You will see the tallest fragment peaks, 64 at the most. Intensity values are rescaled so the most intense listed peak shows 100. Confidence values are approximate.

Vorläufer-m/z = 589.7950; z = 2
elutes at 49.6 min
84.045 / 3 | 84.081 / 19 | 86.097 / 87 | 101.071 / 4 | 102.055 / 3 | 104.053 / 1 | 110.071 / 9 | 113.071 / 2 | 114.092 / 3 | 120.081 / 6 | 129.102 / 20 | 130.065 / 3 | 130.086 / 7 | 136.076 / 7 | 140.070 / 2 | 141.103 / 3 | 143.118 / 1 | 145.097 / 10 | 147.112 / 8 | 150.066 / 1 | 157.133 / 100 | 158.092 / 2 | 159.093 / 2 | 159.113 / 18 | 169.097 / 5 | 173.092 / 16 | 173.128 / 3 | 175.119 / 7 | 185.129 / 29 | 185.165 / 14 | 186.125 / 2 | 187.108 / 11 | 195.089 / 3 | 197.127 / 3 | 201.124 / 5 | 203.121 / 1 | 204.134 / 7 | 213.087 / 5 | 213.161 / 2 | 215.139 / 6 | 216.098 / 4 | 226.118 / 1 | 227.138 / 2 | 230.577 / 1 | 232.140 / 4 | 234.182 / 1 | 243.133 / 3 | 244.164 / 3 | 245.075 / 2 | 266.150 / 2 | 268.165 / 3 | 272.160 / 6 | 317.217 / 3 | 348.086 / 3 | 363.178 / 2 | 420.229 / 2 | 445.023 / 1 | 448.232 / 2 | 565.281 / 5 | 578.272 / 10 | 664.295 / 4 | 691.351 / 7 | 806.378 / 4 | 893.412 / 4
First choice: VSVSDISQMGR
Estimated probability: 0.99
Mods: none; Matched intensity: 33%; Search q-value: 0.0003; From protein: DNA gyrase subunit A (gyrA, A0A0B6ALX9); Position in protein: 774-784; Protein's organism: Priestia megaterium; Neutral mass: 1177.575 Da
Fragment ions: immonium Q-NH3 (84.045); immonium L/I (86.097); immonium Q (101.071); immonium M (104.053); y1-NH3 (158.092); a2 (159.113); b2-H2O (169.097); y1 (175.119); b2 (187.108); y2 (232.140); b3-H2O (268.165); y3 (363.178); y5 (578.272); y6 (691.351); y7 (806.378); y8 (893.412)

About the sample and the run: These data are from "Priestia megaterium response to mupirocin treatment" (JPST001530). The biological source of the sample is Priestia megaterium NBRC 15308 = ATCC 14581. The study examines the expression of two isoleucyl-tRNA synthetase genes (ileS1, constitutive; ileS2, stress-induced and conferring mupirocin resistance) in Priestia megaterium. Cells were grown under control conditions and with mupirocin, and their proteomes were analysed. Sample details: strain: NBRC 15308 (ATCC 14581). Proteolysis: trypsin. Data acquired on Q Exactive.